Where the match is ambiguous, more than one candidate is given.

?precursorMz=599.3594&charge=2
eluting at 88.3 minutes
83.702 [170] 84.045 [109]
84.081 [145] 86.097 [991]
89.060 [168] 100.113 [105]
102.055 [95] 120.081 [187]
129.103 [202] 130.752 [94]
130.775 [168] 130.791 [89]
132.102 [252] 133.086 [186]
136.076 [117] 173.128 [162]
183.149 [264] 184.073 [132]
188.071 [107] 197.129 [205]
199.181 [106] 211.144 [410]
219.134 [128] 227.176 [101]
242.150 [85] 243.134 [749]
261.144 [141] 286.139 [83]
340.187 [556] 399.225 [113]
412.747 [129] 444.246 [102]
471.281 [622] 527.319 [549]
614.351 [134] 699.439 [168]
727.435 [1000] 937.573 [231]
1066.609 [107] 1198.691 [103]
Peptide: SLKDGLIPLEI
Reliability: 99%
Calculated mass: 1196.7016 Da
Precursor error: +2.2 ppm
Bond coverage: 6 of 10
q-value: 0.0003
From protein: Methanethiol oxidase (SELENBP1, Q13228)
What each peak is: b7 = 727.435; L/I immonium = 86.097; y2-18 = 243.134; y4 = 471.281; int(PLE) = 340.187; int(IP) = 211.144; int(IP-28) = 183.149; y1 = 132.102; b9 = 937.573; a7 = 699.439; a2 = 173.128; K-17 immonium = 84.081; y2 = 261.144; b6 = 614.351; b8^2 = 412.747; int(DGLI) = 399.225; E-18 immonium = 84.045; b10 = 1066.609; int(LI-28) = 199.181; b4 = 444.246; int(LI) = 227.176; E immonium = 102.055; int(DGL) = 286.139

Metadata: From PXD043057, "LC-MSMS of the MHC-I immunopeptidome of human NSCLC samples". In terms of species, the sample is from Homo sapiens. Prep note: protease digestion skipped. Spectrometer: orbitrap.